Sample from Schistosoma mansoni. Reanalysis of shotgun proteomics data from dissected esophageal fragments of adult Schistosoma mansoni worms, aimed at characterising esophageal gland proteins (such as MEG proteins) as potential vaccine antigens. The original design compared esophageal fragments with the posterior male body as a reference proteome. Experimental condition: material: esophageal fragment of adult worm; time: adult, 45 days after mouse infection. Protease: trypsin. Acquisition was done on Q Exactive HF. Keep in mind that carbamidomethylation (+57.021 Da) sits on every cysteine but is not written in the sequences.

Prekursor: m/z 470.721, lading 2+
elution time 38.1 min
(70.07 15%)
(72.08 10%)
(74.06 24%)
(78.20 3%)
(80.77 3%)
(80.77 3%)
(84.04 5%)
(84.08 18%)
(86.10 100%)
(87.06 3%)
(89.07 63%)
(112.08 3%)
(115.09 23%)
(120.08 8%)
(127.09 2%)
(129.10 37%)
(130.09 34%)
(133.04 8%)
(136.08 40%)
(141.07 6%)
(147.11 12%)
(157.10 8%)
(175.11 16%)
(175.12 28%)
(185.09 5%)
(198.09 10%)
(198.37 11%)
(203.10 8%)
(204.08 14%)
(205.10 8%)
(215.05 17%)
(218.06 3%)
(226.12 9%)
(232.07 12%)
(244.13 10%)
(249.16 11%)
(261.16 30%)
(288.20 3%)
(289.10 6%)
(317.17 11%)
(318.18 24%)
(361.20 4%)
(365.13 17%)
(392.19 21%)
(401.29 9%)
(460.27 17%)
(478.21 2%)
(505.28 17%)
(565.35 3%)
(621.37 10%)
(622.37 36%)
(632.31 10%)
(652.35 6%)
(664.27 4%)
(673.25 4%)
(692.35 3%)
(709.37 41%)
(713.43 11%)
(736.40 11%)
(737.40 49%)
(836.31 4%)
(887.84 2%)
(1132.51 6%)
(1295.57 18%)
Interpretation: ACGFLMNK
Certainty: 0.99
Other contenders: none
Modified residues: only the fixed ones
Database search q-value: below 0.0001
Neutral mass: 939.427 Da
Order not fixed by the main ion series: A1-C2
What each peak is:
(70.07 15%) (unknown)
(72.08 10%) (unknown)
(74.06 24%) (unknown)
(78.20 3%) (unknown)
(80.77 3%) (unknown)
(80.77 3%) (unknown)
(84.04 5%) (unknown)
(84.08 18%) (immonium K-NH3)
(86.10 100%) (immonium L/I)
(87.06 3%) (immonium N)
(89.07 63%) (unknown)
(112.08 3%) (unknown)
(115.09 23%) (unknown)
(120.08 8%) (immonium F)
(127.09 2%) (unknown)
(129.10 37%) (y1-H2O)
(130.09 34%) (y1-NH3)
(133.04 8%) (immonium C(cam))
(136.08 40%) (unknown)
(141.07 6%) (unknown)
(147.11 12%) (y1)
(157.10 8%) (unknown)
(175.11 16%) (unknown)
(175.12 28%) (unknown)
(185.09 5%) (unknown)
(198.09 10%) (unknown)
(198.37 11%) (unknown)
(203.10 8%) (unknown)
(204.08 14%) (a2)
(205.10 8%) (unknown)
(215.05 17%) (unknown)
(218.06 3%) (unknown)
(226.12 9%) (unknown)
(232.07 12%) (b2)
(244.13 10%) (y2-NH3)
(249.16 11%) (unknown)
(261.16 30%) (y2)
(288.20 3%) (unknown)
(289.10 6%) (b3)
(317.17 11%) (unknown)
(318.18 24%) (int(GFL))
(361.20 4%) (unknown)
(365.13 17%) (int(CGF))
(392.19 21%) (y3)
(401.29 9%) (unknown)
(460.27 17%) (unknown)
(478.21 2%) (int(CGFL))
(505.28 17%) (y4)
(565.35 3%) (unknown)
(621.37 10%) (unknown)
(622.37 36%) (unknown)
(632.31 10%) (unknown)
(652.35 6%) (y5)
(664.27 4%) (unknown)
(673.25 4%) (unknown)
(692.35 3%) (y6-NH3)
(709.37 41%) (y6)
(713.43 11%) (unknown)
(736.40 11%) (unknown)
(737.40 49%) (unknown)
(836.31 4%) (unknown)
(887.84 2%) (unknown)
(1132.51 6%) (unknown)
(1295.57 18%) (unknown)
Likely also present: LYDRNDGDVWR, charge 3, m/z 470.22; its peaks: 175.12 is y1 | 361.20 is y2 | 460.27 is y3 | 632.31 is y5 | 1132.51 is y9 | 1295.57 is y10